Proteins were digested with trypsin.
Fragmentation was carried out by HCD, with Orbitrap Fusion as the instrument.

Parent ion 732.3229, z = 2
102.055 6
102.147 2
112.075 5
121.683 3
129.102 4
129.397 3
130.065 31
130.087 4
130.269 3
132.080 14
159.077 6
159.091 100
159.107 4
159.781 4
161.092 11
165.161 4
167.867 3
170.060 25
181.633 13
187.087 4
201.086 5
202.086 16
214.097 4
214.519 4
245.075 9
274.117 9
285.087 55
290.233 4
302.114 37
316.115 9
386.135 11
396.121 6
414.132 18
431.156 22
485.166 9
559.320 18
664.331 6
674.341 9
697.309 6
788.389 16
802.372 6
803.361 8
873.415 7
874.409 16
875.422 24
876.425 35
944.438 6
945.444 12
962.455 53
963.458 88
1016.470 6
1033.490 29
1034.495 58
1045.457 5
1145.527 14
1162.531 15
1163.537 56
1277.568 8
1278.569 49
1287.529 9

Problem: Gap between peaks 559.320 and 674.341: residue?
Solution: A residue mass of 115.027, that of aspartate (D), matches the observed gap of 115.021.

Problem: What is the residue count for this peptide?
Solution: It has 13 residues.

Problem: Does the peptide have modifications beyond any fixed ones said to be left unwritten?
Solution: No, none to report.

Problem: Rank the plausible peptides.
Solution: WDEASSNDRLEAA 99%

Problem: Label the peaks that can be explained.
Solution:
| m/z | ion |
|---|---|
| 161.09 | y2 |
| 559.32 | y5 |
| 674.34 | y6 |
| 788.39 | y7 |
| 875.42 | y8 |
| 962.46 | y9 |
| 1033.49 | y10 |
| 1162.53 | y11 |
| 1277.57 | y12 |
| 302.11 | b2 |
| 431.16 | b3 |
| 944.44 | y9-H2O |
| 1016.47 | y10-NH3 |
| 274.12 | a2 |
| 316.12 | internal DEA |
| 102.06 | imm E |
| 159.09 | imm W |

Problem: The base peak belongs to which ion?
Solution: Identity of m/z 159.091: imm W - the immonium ion of tryptophan.

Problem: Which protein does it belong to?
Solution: Protein RISC-INTERACTING CLEARING 3'-5' EXORIBONUCLEASE 1 (RICE1, Q9SF21), residues 172 to 184; it is shared, with other genes numbering 1.

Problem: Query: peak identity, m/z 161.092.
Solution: The m/z 161.092 peak is y2, meaning the last 2 residues (AA), charge 1+.